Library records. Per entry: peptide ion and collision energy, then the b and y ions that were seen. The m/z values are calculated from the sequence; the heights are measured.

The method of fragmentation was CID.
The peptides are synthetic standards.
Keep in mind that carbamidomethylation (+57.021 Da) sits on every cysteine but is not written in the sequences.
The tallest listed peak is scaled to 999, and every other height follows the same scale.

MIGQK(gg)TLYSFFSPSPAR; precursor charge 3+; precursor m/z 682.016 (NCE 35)
```
245.132 [40] b2
246.156 [10] y2
264.150 [60] y5++
307.666 [40] y6++
336.679 [10] b5++
343.209 [60] y3
381.201 [20] y7++
430.241 [100] y4
443.744 [10] b7++
454.735 [20] y8++
498.251 [20] y9++
525.276 [50] b8++
527.294 [999] y5
568.792 [90] b9++
579.783 [60] y10++
614.326 [739] y6
636.325 [30] y11++
642.326 [350] b10++
672.350 [70] b5
686.848 [10] y12++
715.860 [110] b11++
759.376 [410] b12++
761.394 [609] y7
773.397 [40] b6
807.917 [60] y13++
851.419 [30] b14++
871.947 [20] y14++
886.482 [80] b7
899.945 [10] b15++
900.457 [360] y15++
908.462 [80] y8
935.464 [10] b16++
956.999 [20] y16++
995.495 [80] y9
1049.545 [70] b8
1136.577 [40] b9
1158.558 [20] y10
1283.645 [40] b10
1430.714 [20] b11
1517.746 [10] b12
```

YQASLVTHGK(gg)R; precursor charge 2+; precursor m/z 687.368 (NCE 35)
```
292.129 [260] b2
356.696 [20] y5++
363.166 [120] b3
406.230 [20] y6++
417.257 [70] y2
450.198 [40] b4
462.772 [30] y7++
474.278 [470] y3
506.288 [140] y8++
541.807 [559] y9++
563.282 [60] b5
600.312 [20] b10++
605.836 [70] y10++
611.337 [500] y4
662.351 [70] b6
712.385 [999] y5
763.398 [20] b7
811.453 [639] y6
900.457 [170] b8
924.537 [240] y7
957.479 [30] b9
1011.569 [310] y8
1082.607 [509] y9
1199.617 [80] b10
```

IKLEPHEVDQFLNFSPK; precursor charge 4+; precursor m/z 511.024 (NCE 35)
```
244.166 [10] y2
296.658 [30] y5++
331.198 [30] y3
353.200 [60] y6++
397.212 [30] b10+++
426.734 [30] y7++
446.235 [40] b11+++
478.266 [110] y4
484.313 [460] b4
521.944 [30] b13+++
531.285 [20] b9++
570.966 [50] b14+++
592.309 [490] y5
595.314 [450] b10++
599.977 [20] b15+++
600.637 [10] y15+++
668.848 [999] b11++
705.393 [110] y6
725.390 [80] b12++
782.412 [30] b13++
852.461 [10] y7
```

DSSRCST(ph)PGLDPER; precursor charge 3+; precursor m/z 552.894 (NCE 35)
```
175.119 [10] y1
392.203 [250] y7++
401.214 [140] y3
437.642 [30] b7++
446.199 [40] b4
482.710 [20] y8++
486.168 [10] b8++
514.679 [999] b9++
516.241 [160] y4
526.226 [10] y9++
571.221 [70] b10++
606.230 [30] b5
629.325 [130] y5
684.292 [20] y11++
686.347 [50] y6
693.262 [30] b6
727.808 [60] y12++
783.400 [40] y7
874.276 [10] b7
```

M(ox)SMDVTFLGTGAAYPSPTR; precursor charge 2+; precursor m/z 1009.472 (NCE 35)
```
366.115 [23] b3
373.219 [46] y3
460.251 [23] y4
481.142 [46] b4
510.759 [11] y10++
539.270 [57] y11++
557.304 [999] y5
580.211 [92] b5
681.258 [57] b6
719.870 [23] y14++
720.367 [953] y6
769.404 [11] y15++
791.405 [321] y7
828.327 [126] b7
862.442 [195] y8
919.463 [333] y9
935.954 [34] y18++
941.411 [436] b8
998.432 [80] b9
1020.511 [218] y10
1077.532 [907] y11
1099.480 [92] b10
1156.501 [34] b11
1190.616 [368] y12
1227.538 [138] b12
1298.576 [436] b13
1337.685 [276] y13
1438.733 [321] y14
1461.639 [517] b14
1537.801 [34] y15
1558.692 [23] b15
1645.724 [34] b16
1652.828 [34] y16
1783.868 [11] y17
1843.824 [23] b18
```